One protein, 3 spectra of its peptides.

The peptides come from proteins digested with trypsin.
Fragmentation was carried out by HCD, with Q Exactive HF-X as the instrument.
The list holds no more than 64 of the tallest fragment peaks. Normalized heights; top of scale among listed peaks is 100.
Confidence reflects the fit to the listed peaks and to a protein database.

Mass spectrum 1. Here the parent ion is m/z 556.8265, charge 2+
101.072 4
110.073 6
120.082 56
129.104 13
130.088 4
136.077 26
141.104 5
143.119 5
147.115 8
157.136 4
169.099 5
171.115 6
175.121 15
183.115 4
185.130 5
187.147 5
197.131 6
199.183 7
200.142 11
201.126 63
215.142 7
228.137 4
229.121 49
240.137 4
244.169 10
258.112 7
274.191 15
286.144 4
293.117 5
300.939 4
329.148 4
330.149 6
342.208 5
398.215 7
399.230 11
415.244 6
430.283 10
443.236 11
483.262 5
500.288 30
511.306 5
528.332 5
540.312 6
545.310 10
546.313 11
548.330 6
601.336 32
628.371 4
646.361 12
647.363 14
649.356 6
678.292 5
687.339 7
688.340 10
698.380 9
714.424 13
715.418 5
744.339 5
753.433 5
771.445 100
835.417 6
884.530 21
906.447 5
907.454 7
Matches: {"DLIGLTPEVR": 0.99}
Peak annotations:
mz,ion
143.119,IG-CO internal
171.115,IG internal
175.121,y1
187.147,LT-CO internal
197.131,LT-H2O internal
201.126,a2
215.142,LT internal
229.121,b2
274.191,y2
342.208,b3
399.230,b4
483.262,y4-NH3
500.288,y4
601.336,y5
714.424,y6
753.433,y7-H2O
771.445,y7
884.530,y8

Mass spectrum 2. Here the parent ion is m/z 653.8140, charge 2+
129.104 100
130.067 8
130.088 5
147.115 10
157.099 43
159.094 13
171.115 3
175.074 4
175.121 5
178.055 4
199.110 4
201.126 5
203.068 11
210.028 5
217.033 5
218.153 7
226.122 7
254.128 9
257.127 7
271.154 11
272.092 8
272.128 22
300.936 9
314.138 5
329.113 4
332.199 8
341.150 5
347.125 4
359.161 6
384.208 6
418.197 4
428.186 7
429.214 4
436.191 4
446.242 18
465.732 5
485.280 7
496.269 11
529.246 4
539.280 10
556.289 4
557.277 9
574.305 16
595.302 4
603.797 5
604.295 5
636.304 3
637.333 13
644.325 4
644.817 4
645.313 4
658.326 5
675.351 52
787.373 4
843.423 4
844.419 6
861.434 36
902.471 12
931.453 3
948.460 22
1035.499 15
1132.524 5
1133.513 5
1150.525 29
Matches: {"GVDSSWTQNNAK": 0.99}
Peak annotations:
mz,ion
129.104,a2
130.088,y1-NH3
147.115,y1
157.099,b2
159.094,immonium W
175.074,SS internal
201.126,y2-NH3
203.068,DS internal
218.153,y2
272.128,b3
332.199,y3
341.150,b4-H2O
359.161,b4
428.186,b5-H2O
429.214,y4-NH3
446.242,y4
465.732,y8-H2O++
557.277,y5-NH3
574.305,y5
658.326,y6-NH3
675.351,y6
843.423,y7-H2O
861.434,y7
948.460,y8
1035.499,y9
1132.524,y10-H2O
1133.513,y10-NH3
1150.525,y10

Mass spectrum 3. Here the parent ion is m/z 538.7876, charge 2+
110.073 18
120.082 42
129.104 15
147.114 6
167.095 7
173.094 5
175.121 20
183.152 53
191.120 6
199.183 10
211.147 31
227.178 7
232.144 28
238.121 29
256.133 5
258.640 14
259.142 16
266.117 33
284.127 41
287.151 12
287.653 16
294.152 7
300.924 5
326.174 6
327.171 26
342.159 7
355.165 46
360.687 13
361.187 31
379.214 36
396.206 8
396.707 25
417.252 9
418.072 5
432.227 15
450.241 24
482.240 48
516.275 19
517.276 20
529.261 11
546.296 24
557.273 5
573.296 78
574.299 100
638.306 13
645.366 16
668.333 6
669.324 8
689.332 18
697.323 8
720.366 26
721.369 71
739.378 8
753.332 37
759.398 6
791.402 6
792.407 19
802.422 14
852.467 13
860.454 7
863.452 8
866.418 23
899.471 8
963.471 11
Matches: {"LPIDGTWM[Oxidation]K": 0.90}
Peak annotations:
mz,ion
129.104,y1-H2O
147.114,y1
183.152,a2
211.147,b2
294.152,y2
450.241,y8-CH4SO++
482.240,y8++
638.306,y5
689.332,y6-CH4SO
753.332,y6
802.422,y7-CH4SO
866.418,y7
899.471,y8-CH4SO
963.471,y8

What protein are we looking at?
Nitroreductase family protein (KII88_08995, A0AB35G242, Leuconostoc gelidum).

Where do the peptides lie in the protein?
DLIGLTPEVR (86-95), LPIDGTWMK (177-185), GVDSSWTQNNAK (212-223).

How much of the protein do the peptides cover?
Out of 246 residues, 31; that is 13%.